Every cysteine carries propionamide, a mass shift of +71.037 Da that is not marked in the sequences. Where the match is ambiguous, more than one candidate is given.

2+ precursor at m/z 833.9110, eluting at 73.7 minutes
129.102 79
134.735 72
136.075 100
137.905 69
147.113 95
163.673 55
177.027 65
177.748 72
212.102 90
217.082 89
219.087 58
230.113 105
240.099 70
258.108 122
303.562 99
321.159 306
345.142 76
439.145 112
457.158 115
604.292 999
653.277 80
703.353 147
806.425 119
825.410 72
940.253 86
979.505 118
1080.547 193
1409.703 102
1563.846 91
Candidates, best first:
1) QESEITYLVPWCK: almost certain
Bond coverage: 8 of 12
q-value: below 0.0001
Neutral mass: 1665.807 Da
Residues the ladder does not order: Q1-E2, E4-I5, Y7-L8, P10-W11
Identified fragments:
y1-H2O 129.10
immonium Y 136.08
y1 147.11
internal-ES 217.08
a2 230.11
b2-H2O 240.10
b2 258.11
y2 321.16
b3 345.14
b4-NH3 457.16
y4 604.29
y5 703.35
precursor-NH3^2+ 825.41
y7 979.51
y8 1080.55
y11 1409.70

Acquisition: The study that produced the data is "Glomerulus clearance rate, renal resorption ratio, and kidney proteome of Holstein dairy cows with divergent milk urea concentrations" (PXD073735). The biological material was derived from Bos taurus. Sample details: strain: German Holstein; material: kidney cortex and medulla; medium: total mixed ration, 15% crude protein. The peptides come from proteins digested with trypsin. The mass spectrometer was Q Exactive HF.